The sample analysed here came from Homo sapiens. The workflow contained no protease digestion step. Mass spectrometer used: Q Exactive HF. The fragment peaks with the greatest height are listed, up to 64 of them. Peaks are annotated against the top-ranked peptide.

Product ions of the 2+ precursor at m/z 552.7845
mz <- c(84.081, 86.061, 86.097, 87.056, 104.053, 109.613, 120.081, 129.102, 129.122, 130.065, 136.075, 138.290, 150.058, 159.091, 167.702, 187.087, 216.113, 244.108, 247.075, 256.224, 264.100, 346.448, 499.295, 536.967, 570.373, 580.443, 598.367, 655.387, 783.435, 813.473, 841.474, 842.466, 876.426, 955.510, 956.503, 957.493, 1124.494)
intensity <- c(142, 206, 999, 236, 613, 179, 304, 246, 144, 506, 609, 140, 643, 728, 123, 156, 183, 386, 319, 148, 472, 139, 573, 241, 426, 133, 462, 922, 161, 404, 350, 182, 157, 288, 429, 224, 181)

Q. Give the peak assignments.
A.
- Imm-L/I, 86.097
- b6, 655.387
- Imm-W, 159.091
- y1, 150.058
- Imm-M, 104.053
- b4, 499.295
- y2, 264.100
- b5, 598.367
- a5, 570.373
- a7, 813.473
- GW internal, 244.108
- b7, 841.474
- y2-NH3, 247.075
- b8, 955.510
- Imm-N, 87.056
- GW-CO internal, 216.113

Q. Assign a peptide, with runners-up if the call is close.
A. RTLQVGWNM
Probability: 0.99

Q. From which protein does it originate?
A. C-type lectin domain family 18 member A (CLEC18A, A5D8T8), residues 102 to 110 (shared; other genes: 2).

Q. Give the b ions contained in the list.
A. b4, b5, b6, b7 and b8.